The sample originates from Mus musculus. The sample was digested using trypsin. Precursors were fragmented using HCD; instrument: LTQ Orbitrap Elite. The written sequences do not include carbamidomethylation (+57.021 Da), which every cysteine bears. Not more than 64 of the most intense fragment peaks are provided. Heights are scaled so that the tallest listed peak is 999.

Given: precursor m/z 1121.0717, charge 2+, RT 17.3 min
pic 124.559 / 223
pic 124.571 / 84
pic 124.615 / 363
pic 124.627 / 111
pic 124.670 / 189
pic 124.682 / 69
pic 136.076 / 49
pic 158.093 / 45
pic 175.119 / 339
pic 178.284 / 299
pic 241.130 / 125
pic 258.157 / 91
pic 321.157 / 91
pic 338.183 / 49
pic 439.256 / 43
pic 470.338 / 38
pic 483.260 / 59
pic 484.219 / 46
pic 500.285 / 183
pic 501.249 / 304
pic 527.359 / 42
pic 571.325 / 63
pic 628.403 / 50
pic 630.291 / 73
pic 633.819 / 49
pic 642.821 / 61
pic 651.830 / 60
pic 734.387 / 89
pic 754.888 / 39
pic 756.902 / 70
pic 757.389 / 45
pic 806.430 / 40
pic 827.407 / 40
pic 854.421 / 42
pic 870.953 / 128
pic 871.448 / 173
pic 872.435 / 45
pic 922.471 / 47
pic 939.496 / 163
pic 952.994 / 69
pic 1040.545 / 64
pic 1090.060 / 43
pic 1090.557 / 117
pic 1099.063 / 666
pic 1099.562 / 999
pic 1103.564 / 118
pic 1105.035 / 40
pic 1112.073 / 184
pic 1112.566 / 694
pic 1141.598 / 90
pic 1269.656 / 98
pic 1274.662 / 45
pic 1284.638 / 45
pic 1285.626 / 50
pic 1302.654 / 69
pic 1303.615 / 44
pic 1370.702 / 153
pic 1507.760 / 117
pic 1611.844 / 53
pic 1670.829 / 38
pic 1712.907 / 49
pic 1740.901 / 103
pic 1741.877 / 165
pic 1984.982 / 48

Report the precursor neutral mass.
(m/z − 1.00728) × 2 = 2240.129 Da.

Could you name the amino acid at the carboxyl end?
Arginine [R].

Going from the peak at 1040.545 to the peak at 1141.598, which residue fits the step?
They sit 101.053 apart, and that matches threonine (T) (residue mass 101.048).

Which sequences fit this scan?
1. TRLEAYHTQTTPLVEYYR - 0.99

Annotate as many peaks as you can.
175.119 -> y1+, 338.183 -> y2+, 501.249 -> y3+, 630.291 -> y4+, 939.496 -> y7+, 1040.545 -> y8+, 1141.598 -> y9+, 1269.656 -> y10+, 1370.702 -> y11+, 1507.760 -> y12+, 1670.829 -> y13+, 1741.877 -> y14+, 258.157 -> b2+, 500.285 -> b4+, 571.325 -> b5+, 734.387 -> b6+, 871.448 -> b7+, 1302.654 -> b11+, 651.830 -> b11++, 756.902 -> b13++, 1611.844 -> b14+, 806.430 -> b14++, 1740.901 -> b15+, 870.953 -> b15++, 158.093 -> y1-NH3+, 321.157 -> y2-NH3+, 484.219 -> y3-NH3+, 922.471 -> y7-NH3+, 827.407 -> y13-NH3++, 241.130 -> b2-NH3+, 483.260 -> b4-NH3+, 854.421 -> b7-NH3+, 1284.638 -> b11-H2O+, 1285.626 -> b11-NH3+, 642.821 -> b11-H2O++, 1274.662 -> a11+, 1712.907 -> a15+, 1112.073 -> precursor-H2O++, 1112.566 -> precursor-NH3++, 439.256 -> PLVE internal, 136.076 -> Y immonium

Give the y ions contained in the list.
y1, y2, y3, y4, y7, y8, y9, y10, y11, y12, y13 and y14.

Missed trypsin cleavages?
The sequence shows 1: after R2.

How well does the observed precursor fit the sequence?
m/z calculated: 1121.0686. Resulting error: +2.8 ppm.